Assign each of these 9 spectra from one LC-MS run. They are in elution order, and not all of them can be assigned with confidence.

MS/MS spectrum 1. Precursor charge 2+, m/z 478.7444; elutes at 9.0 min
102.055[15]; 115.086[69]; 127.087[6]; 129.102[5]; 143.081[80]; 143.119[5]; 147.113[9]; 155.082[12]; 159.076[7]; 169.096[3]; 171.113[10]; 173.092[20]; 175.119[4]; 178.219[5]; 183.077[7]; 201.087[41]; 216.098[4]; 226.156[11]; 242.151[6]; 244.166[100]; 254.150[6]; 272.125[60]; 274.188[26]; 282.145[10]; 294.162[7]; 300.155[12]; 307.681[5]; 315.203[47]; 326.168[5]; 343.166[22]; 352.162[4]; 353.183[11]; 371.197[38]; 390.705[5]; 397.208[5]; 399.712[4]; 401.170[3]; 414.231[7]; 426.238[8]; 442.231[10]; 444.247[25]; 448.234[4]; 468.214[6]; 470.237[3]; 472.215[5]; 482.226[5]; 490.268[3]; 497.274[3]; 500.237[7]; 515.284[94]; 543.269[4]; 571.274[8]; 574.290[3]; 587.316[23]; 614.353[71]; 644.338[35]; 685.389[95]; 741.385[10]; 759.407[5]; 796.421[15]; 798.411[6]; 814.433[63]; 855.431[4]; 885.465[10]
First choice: TGGPGPTDVR
Est. probability: 99%
Elemental formula: C39H65N13O15
Mass error: +2.0 ppm
Matched intensity: 15%
Protein: Uncharacterized protein (I4F81_012194, A0ACC3CIN7)
Peak assignments:
- y7²⁺, 371.197
- y6, 644.338
- y2, 274.188
- y5, 587.316
- y7, 741.385
- y5²⁺, 294.162
- b2, 159.076
- y8, 798.411
- y8-H2O²⁺, 390.705
- y9, 855.431
- y8²⁺, 399.712
- b5-H2O, 352.162
- b3, 216.098
- y1, 175.119
- prec-NH3²⁺, 470.237
- y4, 490.268

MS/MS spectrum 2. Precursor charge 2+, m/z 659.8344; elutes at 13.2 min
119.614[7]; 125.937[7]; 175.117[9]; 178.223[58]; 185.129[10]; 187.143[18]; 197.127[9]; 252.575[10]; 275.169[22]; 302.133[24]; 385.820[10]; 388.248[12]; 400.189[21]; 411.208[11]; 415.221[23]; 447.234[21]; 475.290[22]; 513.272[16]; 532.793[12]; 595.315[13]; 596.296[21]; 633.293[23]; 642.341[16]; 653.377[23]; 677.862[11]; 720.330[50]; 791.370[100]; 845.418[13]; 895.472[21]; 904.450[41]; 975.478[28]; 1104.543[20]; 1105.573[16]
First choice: ITEAIASADSQGR
Est. probability: 99%
Elemental formula: C53H91N17O22
Mass error: +1.4 ppm
Matched intensity: 52%
Protein: C-phycocyanin alpha chain (cpcA, Q1XDA9)
Peak assignments:
- y8, 791.370
- y7, 720.330
- y9, 904.450
- y10, 975.478
- int(TEA), 302.133
- y6, 633.293
- b4, 415.221
- y4, 447.234
- y11, 1104.543
- a2, 187.143
- int(AI), 185.129
- b2-H2O, 197.127
- y1, 175.117

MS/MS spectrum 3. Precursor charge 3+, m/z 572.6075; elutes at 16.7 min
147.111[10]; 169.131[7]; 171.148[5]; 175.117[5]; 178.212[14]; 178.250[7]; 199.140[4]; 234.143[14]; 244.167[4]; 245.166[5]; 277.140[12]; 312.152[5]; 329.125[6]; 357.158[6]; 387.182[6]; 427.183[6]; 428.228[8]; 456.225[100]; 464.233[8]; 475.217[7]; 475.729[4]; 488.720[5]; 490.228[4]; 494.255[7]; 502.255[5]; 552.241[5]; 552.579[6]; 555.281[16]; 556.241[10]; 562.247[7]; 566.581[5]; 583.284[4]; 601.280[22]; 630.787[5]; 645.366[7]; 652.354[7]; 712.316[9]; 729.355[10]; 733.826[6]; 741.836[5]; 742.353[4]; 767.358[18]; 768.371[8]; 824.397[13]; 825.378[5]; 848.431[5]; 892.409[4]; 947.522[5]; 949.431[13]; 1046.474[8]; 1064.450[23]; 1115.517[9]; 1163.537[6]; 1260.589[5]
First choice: no confident match

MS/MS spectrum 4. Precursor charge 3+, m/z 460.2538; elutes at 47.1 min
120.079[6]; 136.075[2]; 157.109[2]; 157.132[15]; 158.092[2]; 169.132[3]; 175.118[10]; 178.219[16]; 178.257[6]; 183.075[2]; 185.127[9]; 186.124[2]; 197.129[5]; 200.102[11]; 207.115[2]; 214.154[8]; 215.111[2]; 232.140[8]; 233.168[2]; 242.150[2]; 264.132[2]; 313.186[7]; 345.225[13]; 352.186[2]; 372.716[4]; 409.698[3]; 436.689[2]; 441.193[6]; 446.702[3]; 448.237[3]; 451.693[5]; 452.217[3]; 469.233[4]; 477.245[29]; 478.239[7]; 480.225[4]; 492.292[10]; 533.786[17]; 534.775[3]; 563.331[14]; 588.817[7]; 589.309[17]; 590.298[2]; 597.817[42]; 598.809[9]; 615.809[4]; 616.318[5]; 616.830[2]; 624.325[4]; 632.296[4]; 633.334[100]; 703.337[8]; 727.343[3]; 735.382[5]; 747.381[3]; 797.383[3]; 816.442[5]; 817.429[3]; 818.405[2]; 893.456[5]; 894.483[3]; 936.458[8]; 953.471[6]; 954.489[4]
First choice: IAQIPVGDAFLGR and a sodium ion in place of a proton (+21.982 Da), position not fixed by the fragments
Est. probability: 90%
Peak assignments:
- y12²⁺, 633.334
- y11²⁺, 597.817
- y9²⁺, 477.245
- y11-NH3²⁺, 589.309
- y10²⁺, 533.786
- a2, 157.132
- y5, 563.331
- y3, 345.225
- int(AQ), 200.102
- y4, 492.292
- y1, 175.118
- b2, 185.127
- y2, 232.140
- y9-NH3, 936.458
- int(QI-CO), 214.154
- y11-H2O²⁺, 588.817
- b3, 313.186
- imm. F, 120.079
- y9, 953.471
- int(PV), 197.129
- y12-H2O²⁺, 624.325
- int(PV-CO), 169.132
- y1-NH3, 158.092
- int(QI), 242.150
- y2-NH3, 215.111
- y1-H2O, 157.109

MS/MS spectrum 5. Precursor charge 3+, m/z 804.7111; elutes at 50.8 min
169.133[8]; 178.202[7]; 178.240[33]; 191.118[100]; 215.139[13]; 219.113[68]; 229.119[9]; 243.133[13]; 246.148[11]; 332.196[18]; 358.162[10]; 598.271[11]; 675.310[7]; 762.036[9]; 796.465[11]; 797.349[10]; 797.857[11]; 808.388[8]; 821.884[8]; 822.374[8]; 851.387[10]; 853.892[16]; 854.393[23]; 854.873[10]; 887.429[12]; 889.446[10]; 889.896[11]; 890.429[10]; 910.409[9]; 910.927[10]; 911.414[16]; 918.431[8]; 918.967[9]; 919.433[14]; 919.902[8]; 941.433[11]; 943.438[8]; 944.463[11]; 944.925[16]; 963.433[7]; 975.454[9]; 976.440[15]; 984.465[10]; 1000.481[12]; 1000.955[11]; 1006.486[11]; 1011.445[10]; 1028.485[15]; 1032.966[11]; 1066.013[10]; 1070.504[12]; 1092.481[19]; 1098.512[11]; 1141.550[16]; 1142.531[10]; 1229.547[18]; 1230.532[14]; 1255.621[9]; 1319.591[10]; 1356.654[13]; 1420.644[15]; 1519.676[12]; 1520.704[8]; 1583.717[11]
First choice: AFLEDGPVYTNISGGPHM[+15.9949]IENL with a sodium ion in place of a proton (+21.982 Da) (unlocalised)
Est. probability: 40%
Alternative assignments: something else 60%
Peak assignments:
- a2, 191.118
- b2, 219.113
- y10, 1092.481
- b3, 332.196
- y18²⁺, 976.440
- y13, 1420.644
- y13-CH4SO, 1356.654
- y2, 246.148
- y14, 1583.717
- y12, 1319.591
- int(LED), 358.162
- y16²⁺, 890.429
- y17-NH3²⁺, 910.409
- y2-NH3, 229.119
- b18-NH3²⁺, 943.438

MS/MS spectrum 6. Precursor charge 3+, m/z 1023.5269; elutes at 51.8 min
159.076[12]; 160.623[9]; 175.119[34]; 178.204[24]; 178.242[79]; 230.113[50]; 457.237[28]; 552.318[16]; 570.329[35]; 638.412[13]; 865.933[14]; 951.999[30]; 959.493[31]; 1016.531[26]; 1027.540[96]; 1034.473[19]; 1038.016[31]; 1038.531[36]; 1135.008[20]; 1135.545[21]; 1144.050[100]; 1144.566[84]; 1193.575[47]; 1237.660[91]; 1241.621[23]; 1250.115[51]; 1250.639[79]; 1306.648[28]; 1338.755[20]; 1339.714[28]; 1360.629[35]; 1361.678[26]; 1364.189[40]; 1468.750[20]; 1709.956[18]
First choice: SAAINIIVPDGDGDIKETPIPEQFLTHR plus a sodium ion in place of a proton (+21.982 Da), site not determined
Est. probability: 40%
Alternative assignments: something else 60%
Peak assignments:
- y20²⁺, 1144.050
- y8, 1027.540
- y10, 1237.660
- y22²⁺, 1250.115
- b3, 230.113
- y21²⁺, 1193.575
- b14, 1360.629
- b6, 570.329
- y1, 175.119
- y18²⁺, 1038.016
- y16²⁺, 951.999
- b5, 457.237
- y23²⁺, 1306.648
- y22-NH3²⁺, 1241.621
- y20-NH3²⁺, 1135.545
- b6-H2O, 552.318
- b17²⁺, 865.933
- b2, 159.076

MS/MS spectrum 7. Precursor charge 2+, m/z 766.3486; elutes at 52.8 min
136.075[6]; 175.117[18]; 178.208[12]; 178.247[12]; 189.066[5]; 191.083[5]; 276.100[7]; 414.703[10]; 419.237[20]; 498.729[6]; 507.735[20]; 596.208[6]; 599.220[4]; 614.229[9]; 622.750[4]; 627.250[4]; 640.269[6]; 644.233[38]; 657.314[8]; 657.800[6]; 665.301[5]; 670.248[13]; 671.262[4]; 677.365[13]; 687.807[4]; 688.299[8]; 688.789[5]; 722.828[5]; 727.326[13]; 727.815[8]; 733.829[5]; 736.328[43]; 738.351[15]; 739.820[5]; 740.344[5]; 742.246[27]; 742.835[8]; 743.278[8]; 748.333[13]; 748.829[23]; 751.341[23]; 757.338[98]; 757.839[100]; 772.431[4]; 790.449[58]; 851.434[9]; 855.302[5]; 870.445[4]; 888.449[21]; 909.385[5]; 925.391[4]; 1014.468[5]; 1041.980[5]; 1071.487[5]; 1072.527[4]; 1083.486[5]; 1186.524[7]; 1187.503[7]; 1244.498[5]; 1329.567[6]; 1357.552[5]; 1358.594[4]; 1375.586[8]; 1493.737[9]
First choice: SMGLEADLGAFGGIR with a calcium ion in place of two protons (+37.947 Da); the site is not settled
Est. probability: 90%
Peak assignments:
- prec-NH3²⁺, 757.839
- prec-H2O²⁺, 757.338
- y8, 790.449
- b7, 742.246
- y10²⁺, 507.735
- y1, 175.117
- y7, 677.365
- y13²⁺, 657.314
- b3, 276.100
- a14, 1329.567
- y10-H2O²⁺, 498.729
- b8, 855.302
- b13, 1244.498
- b14, 1357.552
- a2, 191.083
- int(MG), 189.066
- y14²⁺, 722.828
- y10, 1014.468

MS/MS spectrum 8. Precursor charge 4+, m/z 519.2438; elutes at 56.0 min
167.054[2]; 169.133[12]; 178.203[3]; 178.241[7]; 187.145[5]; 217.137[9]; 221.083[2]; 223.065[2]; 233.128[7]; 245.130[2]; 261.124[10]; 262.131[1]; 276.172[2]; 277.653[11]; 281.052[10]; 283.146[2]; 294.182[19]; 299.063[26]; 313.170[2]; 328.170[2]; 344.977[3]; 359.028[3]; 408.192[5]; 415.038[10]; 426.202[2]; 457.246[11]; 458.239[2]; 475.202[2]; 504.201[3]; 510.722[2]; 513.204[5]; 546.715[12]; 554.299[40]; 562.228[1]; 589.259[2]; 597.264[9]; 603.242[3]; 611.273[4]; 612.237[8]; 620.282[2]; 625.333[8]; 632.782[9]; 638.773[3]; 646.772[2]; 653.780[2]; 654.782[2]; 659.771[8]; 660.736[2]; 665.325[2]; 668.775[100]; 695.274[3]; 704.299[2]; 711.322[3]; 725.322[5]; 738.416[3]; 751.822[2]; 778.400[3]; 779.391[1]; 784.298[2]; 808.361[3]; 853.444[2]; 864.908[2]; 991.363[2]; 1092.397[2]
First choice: LMTLGDDGPSPVDIAPYFK with a calcium ion in place of two protons (+37.947 Da); the site is not settled
Est. probability: 90%
Protein: PrxR (A0A0A7U1B7)
Peak assignments:
- y4, 554.299
- y2, 294.182
- y3, 457.246
- y4²⁺, 277.653
- a2, 217.137
- y5, 625.333
- int(PYF), 408.192
- y15²⁺, 808.361
- y6, 738.416
- y2-H2O, 276.172
- b2, 245.130
- y7, 853.444
- y16²⁺, 864.908
- b3-H2O, 328.170
- b7, 784.298
- y5²⁺, 313.170

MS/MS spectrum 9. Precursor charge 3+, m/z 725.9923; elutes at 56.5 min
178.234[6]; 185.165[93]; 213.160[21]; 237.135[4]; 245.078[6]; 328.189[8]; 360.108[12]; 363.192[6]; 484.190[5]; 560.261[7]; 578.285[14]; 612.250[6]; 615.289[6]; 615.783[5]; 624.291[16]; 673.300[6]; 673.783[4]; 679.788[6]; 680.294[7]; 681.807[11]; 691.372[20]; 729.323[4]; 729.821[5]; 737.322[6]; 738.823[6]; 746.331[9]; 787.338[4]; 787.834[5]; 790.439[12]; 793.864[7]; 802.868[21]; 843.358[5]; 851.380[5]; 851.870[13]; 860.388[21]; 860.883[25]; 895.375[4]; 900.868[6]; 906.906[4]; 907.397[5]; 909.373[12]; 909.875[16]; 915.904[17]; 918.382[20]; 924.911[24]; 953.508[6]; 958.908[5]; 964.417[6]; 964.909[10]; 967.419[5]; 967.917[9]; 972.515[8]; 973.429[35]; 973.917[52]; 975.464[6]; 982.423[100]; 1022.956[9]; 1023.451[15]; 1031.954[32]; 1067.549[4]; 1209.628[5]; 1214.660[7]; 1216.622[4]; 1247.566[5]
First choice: LVDEDIEDAANYVLSQSEK and a calcium ion in place of two protons (+37.947 Da), position not fixed by the fragments
Est. probability: 90%
Peak assignments:
- y17²⁺, 982.423
- a2, 185.165
- y17-NH3²⁺, 973.917
- y17-H2O²⁺, 973.429
- y18²⁺, 1031.954
- y15²⁺ 13C, 860.883
- y16²⁺, 924.911
- b2, 213.160
- y14²⁺, 802.868
- y15²⁺, 860.388
- y6, 691.372
- y16-H2O²⁺, 915.904
- y18-NH3²⁺, 1023.451
- y5, 578.285
- y15-NH3²⁺, 851.870
- int(DED), 360.108
- y7, 790.439
- y12²⁺, 681.807
- y13²⁺, 746.331
- y18-H2O²⁺, 1022.956
- b3, 328.189
- y14-H2O²⁺, 793.864
- y8, 953.508
- y3, 363.192
- int(DE), 245.078
- y12-NH3²⁺, 673.300
- y13-H2O²⁺, 737.322
- y15-H2O²⁺, 851.380
- y11, 1209.628
- y9, 1067.549

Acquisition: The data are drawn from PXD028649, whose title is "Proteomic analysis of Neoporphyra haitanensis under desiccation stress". In terms of species, the sample is from Pyropia haitanensis. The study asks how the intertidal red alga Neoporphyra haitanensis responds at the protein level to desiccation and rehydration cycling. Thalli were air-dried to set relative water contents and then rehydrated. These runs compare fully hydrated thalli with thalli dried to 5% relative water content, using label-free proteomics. Experimental condition: material: thalli; treatment: desiccation to 5% relative water content. Protein cleavage by trypsin. The measurements used Orbitrap Fusion Lumos as the mass spectrometer and HCD for fragmentation.